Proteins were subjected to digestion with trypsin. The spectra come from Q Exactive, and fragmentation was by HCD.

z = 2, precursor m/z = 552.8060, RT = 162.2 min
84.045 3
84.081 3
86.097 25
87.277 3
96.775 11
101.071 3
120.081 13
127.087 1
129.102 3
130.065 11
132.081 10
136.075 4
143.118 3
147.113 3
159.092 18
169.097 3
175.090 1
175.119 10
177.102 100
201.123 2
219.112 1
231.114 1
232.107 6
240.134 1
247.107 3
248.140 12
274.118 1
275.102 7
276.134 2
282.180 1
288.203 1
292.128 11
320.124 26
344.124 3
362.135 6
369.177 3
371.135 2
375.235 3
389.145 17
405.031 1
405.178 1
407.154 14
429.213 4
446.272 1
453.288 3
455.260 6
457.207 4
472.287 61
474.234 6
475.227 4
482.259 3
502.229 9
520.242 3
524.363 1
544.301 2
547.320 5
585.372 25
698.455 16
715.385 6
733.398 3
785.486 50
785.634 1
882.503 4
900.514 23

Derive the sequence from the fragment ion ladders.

Precursor at m/z 552.8060 and 2+, hence neutral mass 1103.597 Da.

The y series is read from the C-terminus and starts from water plus a proton (19.018):
y1 175.119: +156.101 = R
y2 288.203: +113.084 = L/I
y3 375.235: +87.032 = S
y4 472.287: +97.052 = P
y5 585.372: +113.085 = L/I
y6 698.455: +113.083 = L/I
y7 785.486: +87.031 = S
y8 900.514: +115.028 = D
Final y -> MH+: 204.09 = F with the terminal +57.02

b fragments, read from the N-terminus, starting with one proton (1.007):
b? 320.124: +319.117 = residues left unassigned
b? 407.154: +87.030 = S
b? 520.242: +113.088 = L/I

The peptide (+57.02)-FDSLLPSIR is the match, with a theoretical mass of 1103.598 Da. The mass differences alone cannot distinguish L from I.

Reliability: 0.85
Marked peaks: 175.119: y1; 288.203: y2; 375.235: y3; 472.287: y4; 585.372: y5; 698.455: y6; 785.486: y7; 900.514: y8; 320.124: b2; 407.154: b3; 520.242: b4; 455.260: y4-NH3; 882.503: y8-H2O; 389.145: b3-H2O; 502.229: b4-H2O; 177.102: a1; 292.128: a2; 201.123: internal-SL; 86.097: immonium L/I; 120.081: immonium F